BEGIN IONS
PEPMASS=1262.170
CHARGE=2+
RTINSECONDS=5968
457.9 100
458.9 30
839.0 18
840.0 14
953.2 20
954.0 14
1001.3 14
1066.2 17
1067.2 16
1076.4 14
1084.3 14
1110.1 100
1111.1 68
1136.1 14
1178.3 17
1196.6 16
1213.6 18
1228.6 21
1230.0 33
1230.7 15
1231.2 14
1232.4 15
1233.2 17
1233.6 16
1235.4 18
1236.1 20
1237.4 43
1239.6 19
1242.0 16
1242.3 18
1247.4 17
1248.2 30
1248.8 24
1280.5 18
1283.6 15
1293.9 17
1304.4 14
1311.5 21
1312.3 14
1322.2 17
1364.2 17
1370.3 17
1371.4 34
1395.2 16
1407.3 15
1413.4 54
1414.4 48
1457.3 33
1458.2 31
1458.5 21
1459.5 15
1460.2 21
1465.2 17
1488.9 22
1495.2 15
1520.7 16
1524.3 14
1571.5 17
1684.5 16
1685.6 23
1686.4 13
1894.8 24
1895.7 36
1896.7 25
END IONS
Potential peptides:
1. [+229.1629]-LDGNPINLSLFPSAYFC[+57.0215]LPR (0.90)
PTMs: a TMT 6/10/11-plex tag on the N-terminus and carbamidomethylation on C17
Elemental formula: C114[13C]4H180N27[15N]O31S
Intensity explained: 40%
Bond coverage: 7 of 19
Order not shown by the fragments: L1-D2, G3-N4, P5-I6, L10-F11, P12-R20
Fragment ions: 457.9 is b2, 458.9 is b2 M+1, 839.0 is b6, 953.2 is b7, 954.0 is b7 M+1, 1066.2 is b8, 1110.1 is y9, 1111.1 is y9 M+1, 1136.1 is b9-NH3, 1370.3 is y11, 1413.4 is b11, 1414.4 is b11 M+1, 1457.3 is y12, 1458.2 is y12 M+1, 1684.5 is y14, 1894.8 is y16

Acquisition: The biological source of the sample is Homo sapiens. The protease here was trypsin. Peptides were fragmented with CID and the spectra were recorded on Orbitrap Fusion. Fragments were measured at unit resolution, so match them within 0.5 m/z.